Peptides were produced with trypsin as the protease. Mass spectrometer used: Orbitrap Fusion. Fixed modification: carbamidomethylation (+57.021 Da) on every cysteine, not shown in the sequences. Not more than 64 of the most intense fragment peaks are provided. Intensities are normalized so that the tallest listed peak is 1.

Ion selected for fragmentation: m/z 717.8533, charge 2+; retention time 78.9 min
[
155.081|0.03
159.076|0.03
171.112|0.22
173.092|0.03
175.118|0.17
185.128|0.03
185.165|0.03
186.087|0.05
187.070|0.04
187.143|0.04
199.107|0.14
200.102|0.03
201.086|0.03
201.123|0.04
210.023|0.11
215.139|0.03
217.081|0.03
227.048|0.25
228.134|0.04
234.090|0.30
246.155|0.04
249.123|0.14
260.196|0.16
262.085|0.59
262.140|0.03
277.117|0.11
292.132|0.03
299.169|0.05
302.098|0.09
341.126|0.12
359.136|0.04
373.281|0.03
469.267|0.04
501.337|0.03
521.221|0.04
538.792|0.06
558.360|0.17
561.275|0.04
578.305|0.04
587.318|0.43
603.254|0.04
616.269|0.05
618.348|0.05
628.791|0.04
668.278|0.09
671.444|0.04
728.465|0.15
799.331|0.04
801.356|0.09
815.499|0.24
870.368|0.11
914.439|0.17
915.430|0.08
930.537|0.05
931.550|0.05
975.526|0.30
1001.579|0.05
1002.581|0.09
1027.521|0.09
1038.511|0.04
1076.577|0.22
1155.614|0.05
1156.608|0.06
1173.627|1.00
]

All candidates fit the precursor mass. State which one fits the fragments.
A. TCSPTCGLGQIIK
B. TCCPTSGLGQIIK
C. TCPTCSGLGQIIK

C, that is, TCPTCSGLGQIIK. Ion types: b and y; matched: 9 for A, 10 for B and 14 for C.

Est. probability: 0.90
Ions assigned: {"int(GL)": 171.112, "int(GQ)": 186.087, "int(PT)": 199.107, "int(GLG)": 228.134, "a2": 234.090, "y2": 260.196, "b2": 262.085, "int(LGQ)": 299.169, "b3-H2O": 341.126, "b3": 359.136, "y3": 373.281, "y4": 501.337, "y10++": 538.792, "y5": 558.360, "y11++": 587.318, "y6": 671.444, "y7": 728.465, "y8": 815.499, "y9": 975.526, "y10": 1076.577, "y11-H2O": 1155.614, "y11-NH3": 1156.608, "y11": 1173.627}